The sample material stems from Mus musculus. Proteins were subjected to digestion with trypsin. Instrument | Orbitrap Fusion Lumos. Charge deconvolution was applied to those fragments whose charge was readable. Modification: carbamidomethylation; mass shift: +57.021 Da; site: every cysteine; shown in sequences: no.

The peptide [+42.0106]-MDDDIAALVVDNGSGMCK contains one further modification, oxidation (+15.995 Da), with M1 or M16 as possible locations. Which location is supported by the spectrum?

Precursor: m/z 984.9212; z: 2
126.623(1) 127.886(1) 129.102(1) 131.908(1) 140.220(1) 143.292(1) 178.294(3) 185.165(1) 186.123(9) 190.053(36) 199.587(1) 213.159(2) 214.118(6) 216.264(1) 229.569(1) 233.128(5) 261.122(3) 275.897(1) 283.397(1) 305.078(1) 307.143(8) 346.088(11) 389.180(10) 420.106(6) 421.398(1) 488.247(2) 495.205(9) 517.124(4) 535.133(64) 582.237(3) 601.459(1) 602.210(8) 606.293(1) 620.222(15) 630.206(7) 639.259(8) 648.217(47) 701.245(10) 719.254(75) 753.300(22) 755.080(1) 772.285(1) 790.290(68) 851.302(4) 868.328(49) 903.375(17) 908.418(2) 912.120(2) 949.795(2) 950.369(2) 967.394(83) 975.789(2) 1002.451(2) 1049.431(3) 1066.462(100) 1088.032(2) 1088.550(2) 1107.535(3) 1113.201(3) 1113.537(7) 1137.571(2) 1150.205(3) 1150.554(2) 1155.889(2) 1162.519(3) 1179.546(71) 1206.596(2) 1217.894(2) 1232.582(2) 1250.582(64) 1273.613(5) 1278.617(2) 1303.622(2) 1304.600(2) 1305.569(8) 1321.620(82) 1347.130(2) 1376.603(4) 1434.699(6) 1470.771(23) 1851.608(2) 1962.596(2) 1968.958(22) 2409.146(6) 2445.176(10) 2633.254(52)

y9 at 967.394, y10 at 1066.462 and y13 at 1321.620 can be matched with the modification on M1, but not with it on M16. The modified residue is M1: [+42.0106]-M[+15.9949]DDDIAALVVDNGSGMCK.

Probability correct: 0.99
Peak annotations:
  307.14 y2
  495.21 y4
  582.24 y5
  639.26 y6
  753.30 y7
  868.33 y8
  967.39 y9
  1066.46 y10
  1179.55 y11
  1250.58 y12
  1321.62 y13
  1434.70 y14
  190.05 b1
  305.08 b2
  420.11 b3
  535.13 b4
  648.22 b5
  719.25 b6
  790.29 b7
  903.38 b8
  1002.45 b9
  129.10 y1-H2O
  851.30 y8-NH3
  950.37 y9-NH3
  1049.43 y10-NH3
  1162.52 y11-NH3
  1232.58 y12-H2O
  1303.62 y13-H2O
  1304.60 y13-NH3
  517.12 b4-H2O
  630.21 b5-H2O
  701.25 b6-H2O
  772.29 b7-H2O
  620.22 a5
  185.17 internal-LV-CO
  213.16 internal-LV
  346.09 internal-DDD